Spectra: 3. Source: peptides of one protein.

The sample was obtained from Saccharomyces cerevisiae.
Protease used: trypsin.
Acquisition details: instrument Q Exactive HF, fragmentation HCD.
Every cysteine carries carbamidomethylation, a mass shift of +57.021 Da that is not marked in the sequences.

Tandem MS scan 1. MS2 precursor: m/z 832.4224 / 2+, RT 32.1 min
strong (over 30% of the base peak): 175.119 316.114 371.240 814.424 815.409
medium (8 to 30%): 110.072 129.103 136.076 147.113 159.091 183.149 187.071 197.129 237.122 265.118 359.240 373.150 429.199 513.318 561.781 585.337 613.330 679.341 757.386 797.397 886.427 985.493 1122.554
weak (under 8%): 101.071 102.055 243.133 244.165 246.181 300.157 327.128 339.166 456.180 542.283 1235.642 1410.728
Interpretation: DAEIIHVEGDVDPVR
Assignment confidence: 90%
Interpreted peaks: 175.119: y1 +R, 371.240: y3 +PV, 585.337: y5 +VD, 757.386: y7 +GD, 886.427: y8 +E, 985.493: y9 +V, 1122.554: y10 +H, 561.781: y10^2, 1235.642: y11 +I, 187.071: b2 +DA, 316.114: b3 +E, 429.199: b4 +I, 542.283: b5 +I, 679.341: b6 +H, 197.129: PV internal, 243.133: EI internal, 102.055: imm(E), 110.072: imm(H)

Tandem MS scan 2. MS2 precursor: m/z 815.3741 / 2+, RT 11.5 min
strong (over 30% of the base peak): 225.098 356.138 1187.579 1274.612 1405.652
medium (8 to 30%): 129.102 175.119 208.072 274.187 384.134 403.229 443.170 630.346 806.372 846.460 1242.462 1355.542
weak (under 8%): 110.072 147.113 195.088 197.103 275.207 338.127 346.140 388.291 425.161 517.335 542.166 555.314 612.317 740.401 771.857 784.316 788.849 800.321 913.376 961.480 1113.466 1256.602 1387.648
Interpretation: SHMSPEDAEEELKK
Assignment confidence: 99%
Interpreted peaks: 147.113: y1 +K, 275.207: y2 +K, 388.291: y3 +L, 517.335: y4 +E, 846.460: y7 +AEE, 961.480: y8 +D, 1187.579: y10 +PE, 1274.612: y11 +S, 1405.652: y12 +M, 771.857: y13^2 +H, 225.098: b2 +SH, 356.138: b3 +M, 443.170: b4 +S, 1242.462: b11, 1355.542: b12 +L, 129.102: y1-H2O, 1256.602: y11-H2O, 1387.648: y12-H2O, 338.127: b3-H2O, 425.161: b4-H2O, 197.103: a2, 806.372: p-H2O^2, 110.072: imm(H)

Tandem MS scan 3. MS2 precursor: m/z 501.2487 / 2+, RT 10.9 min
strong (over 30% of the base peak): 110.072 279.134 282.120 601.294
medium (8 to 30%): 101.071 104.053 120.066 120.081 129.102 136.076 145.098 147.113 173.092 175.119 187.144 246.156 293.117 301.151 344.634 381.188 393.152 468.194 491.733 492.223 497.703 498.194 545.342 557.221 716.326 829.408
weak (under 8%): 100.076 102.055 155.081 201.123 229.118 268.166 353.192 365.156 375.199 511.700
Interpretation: ATIDPEEAR
Assignment confidence: 99%
Interpreted peaks: 175.119: y1 +R, 246.156: y2 +A, 375.199: y3 +E, 601.294: y5 +PE, 301.151: y5^2, 716.326: y6 +D, 829.408: y7 +I, 173.092: b2 +AT, 155.081: b2-H2O, 268.166: b3-H2O, 145.098: a2, 102.055: imm(E)

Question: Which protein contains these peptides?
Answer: Obg-like ATPase 1 (OLA1, P38219).

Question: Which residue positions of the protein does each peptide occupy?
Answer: ATIDPEEAR (54-62), DAEIIHVEGDVDPVR (129-143), SHMSPEDAEEELKK (274-287).

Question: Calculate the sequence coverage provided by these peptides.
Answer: 10% of the protein: 38 of 394 residues.